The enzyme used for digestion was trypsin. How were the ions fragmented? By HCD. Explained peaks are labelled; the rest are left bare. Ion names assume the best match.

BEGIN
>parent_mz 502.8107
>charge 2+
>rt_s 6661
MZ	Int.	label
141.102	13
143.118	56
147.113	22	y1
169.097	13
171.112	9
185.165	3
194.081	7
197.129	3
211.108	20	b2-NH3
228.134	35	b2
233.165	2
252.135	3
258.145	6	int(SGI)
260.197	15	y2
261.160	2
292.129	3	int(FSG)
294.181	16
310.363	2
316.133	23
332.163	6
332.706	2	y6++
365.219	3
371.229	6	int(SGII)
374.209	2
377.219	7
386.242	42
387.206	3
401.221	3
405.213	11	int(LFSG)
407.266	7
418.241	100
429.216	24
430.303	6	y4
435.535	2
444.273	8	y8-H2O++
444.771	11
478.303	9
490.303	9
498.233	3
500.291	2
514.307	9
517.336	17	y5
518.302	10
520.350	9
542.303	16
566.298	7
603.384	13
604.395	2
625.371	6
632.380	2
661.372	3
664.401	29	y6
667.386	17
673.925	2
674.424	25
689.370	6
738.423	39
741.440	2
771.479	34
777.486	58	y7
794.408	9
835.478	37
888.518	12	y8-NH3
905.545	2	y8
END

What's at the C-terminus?
K (lysine).

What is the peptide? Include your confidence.
VQLFSGIIK
Match confidence: 0.99